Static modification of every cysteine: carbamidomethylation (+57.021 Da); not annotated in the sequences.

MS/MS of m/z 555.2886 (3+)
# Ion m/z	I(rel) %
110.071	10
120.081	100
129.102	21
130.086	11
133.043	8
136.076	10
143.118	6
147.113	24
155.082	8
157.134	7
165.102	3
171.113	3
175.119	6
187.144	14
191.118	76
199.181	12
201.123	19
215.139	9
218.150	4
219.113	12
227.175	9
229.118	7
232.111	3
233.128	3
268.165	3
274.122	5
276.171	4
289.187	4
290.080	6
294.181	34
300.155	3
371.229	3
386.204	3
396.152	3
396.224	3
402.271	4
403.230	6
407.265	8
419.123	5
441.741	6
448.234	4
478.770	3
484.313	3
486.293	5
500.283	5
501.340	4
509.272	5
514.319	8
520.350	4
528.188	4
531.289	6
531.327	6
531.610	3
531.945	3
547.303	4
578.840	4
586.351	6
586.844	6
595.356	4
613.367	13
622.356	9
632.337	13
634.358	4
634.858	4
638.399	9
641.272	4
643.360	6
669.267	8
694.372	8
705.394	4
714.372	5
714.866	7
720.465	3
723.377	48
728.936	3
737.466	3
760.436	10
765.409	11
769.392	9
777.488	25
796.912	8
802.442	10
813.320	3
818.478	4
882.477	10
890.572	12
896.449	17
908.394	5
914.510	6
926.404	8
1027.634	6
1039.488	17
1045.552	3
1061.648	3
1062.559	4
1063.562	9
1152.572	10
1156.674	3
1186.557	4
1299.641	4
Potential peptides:
- AFCEEHLGSLLIFK [0.99]
Chemical formula: C77H118N18O21S; Theoretical neutral mass: 1662.8440 Da; Precursor mass error: +0.0 ppm; Explained intensity: 55%; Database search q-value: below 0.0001; Source protein: Dynamin-like domain-containing protein (SMUL_0553, A0AA86DXA7); Species: Sulfurospirillum multivorans; Order not fixed by the main ion series: S9-L10
Assignments: 110.071 -> imm. H; 120.081 -> imm. F; 129.102 -> y_1-18; 130.086 -> y_1-17; 133.043 -> imm. C(cam); 143.118 -> int(LG-28); 147.113 -> y_1; 171.113 -> int(LG); 191.118 -> a_2; 201.123 -> int(SL); 219.113 -> b_2; 276.171 -> y_2-18; 290.080 -> int(CE); 294.181 -> y_2; 371.229 -> int(LGSL); 396.152 -> int(EEH); 407.265 -> y_3; 419.123 -> int(CEE); 514.319 -> y_9^2; 520.350 -> y_4; 531.610 -> y_13^3; 531.945 -> y_13^3 13C; 578.840 -> y_10^2; 634.358 -> y_11-18^2; 634.858 -> y_11-18^2 13C; 643.360 -> y_11^2; 714.372 -> y_12-18^2; 714.866 -> y_12-17^2; 720.465 -> y_6; 723.377 -> y_12^2; 777.488 -> y_7; 796.912 -> y_13^2; 890.572 -> y_8; 1027.634 -> y_9; 1156.674 -> y_10
Looks chimeric with: IIICVPYGLTQVER, charge 3, m/z 554.31; its peaks: 175.119 -> y_1; 227.175 -> b_2; 403.230 -> y_3; 531.289 -> y_4; 632.337 -> y_5; 802.442 -> y_7; 1062.559 -> y_9

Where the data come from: Species in the dataset: Sulfurospirillum multivorans and Sulfurospirillum cavolei NBRC 109482. Proteomics of Sulfurospirillum multivorans and Sulfurospirillum cavolei to study fermentative hydrogen production. Cells were grown on pyruvate alone (fermentation) or pyruvate with fumarate as electron acceptor (respiration), and their proteomes were compared to identify the hydrogenase and enzymes involved in fermentation. Experimental condition: material: cells; extract: crude extract, short SDS gel cleanup. The digest was prepared with trypsin. Recorded with HCD fragmentation (instrument: Orbitrap Fusion).